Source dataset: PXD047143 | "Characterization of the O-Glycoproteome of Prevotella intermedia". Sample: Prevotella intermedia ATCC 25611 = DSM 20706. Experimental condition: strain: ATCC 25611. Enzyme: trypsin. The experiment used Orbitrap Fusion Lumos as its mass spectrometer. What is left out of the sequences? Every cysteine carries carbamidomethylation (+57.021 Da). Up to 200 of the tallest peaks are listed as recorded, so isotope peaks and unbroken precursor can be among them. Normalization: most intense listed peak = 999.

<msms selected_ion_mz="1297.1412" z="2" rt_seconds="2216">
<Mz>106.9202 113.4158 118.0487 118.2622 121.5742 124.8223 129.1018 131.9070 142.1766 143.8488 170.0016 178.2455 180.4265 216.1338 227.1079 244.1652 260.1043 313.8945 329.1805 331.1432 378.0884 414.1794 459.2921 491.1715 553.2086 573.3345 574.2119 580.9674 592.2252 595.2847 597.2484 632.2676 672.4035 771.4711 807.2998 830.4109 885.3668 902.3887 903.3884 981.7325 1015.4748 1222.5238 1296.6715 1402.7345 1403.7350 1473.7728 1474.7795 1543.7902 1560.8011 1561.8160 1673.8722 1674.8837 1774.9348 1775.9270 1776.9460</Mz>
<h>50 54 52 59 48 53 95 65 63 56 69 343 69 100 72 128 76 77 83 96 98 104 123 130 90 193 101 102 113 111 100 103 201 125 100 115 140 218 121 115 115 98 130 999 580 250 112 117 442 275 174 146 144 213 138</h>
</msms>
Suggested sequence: INTCCGLTISAPSTNTMVVNSKPK
Probability correct: 90%
Other possibilities: none found
Modified residues: only the fixed ones | Molecular formula: C107H185N31O37S3 | Calculated mass: 2592.2710 Da | Share of listed intensity explained: 65% | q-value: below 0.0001 | Precursor neutral mass: 2592.268 Da
Peak annotations: 129.1018 y(1)-H2O, 216.1338 int. SK, 244.1652 y(2), 329.1805 b(3), 331.1432 int. CGL, 378.0884 int. CCG, 459.2921 y(4), 491.1715 int. CCGL, 573.3345 y(5), 632.2676 int. PSTNTM, 672.4035 y(6), 771.4711 y(7), 902.3887 b(8)-H2O, 903.3884 b(8)-H2O 13C, 1015.4748 b(9)-H2O, 1402.7345 y(13), 1403.7350 y(13) 13C, 1473.7728 y(14), 1474.7795 y(14) 13C, 1560.8011 y(15), 1561.8160 y(15) 13C, 1673.8722 y(16), 1674.8837 y(16) 13C, 1774.9348 y(17), 1775.9270 y(17) 13C